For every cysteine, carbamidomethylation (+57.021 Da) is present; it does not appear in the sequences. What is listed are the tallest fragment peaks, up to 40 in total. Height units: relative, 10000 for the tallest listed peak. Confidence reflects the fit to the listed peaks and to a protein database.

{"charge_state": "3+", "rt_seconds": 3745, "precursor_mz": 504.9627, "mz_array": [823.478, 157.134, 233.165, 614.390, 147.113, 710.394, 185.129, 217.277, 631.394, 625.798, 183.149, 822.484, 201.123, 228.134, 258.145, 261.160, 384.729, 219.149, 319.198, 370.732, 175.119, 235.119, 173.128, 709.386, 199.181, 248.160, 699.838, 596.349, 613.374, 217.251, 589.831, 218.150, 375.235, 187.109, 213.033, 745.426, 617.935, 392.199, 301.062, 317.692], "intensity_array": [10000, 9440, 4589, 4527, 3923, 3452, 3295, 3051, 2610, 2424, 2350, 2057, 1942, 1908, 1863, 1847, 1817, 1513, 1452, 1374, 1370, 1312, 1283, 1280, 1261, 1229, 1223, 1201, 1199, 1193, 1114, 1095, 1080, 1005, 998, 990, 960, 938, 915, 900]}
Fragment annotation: 147.113 y1, 218.150 y2, 614.390 y6, 745.426 y7, 235.119 b2, 631.394 b6, 384.729 b7^2, 201.123 y2-NH3, 589.831 b11-H2O^2
Best match: HPLLLGHMPVTVAK
Match confidence: fairly high
Mods: none
Elemental formula: C70H117N19O16S
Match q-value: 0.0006
From protein: Rho guanine nucleotide exchange factor 10 (ARHGEF10, E1BH05)
Position in protein: 882-895
Species: Bos taurus
Neutral mass: 1511.866 Da
Order taken from the database: H1-P2, L3-G6, P9-V12

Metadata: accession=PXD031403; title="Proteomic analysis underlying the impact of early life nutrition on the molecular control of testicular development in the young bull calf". Derived from Bos taurus. Recorded for this sample: material: testes parenchyma. The enzyme used for digestion was trypsin. Tandem mass spectra were obtained on Q Exactive by means of HCD fragmentation.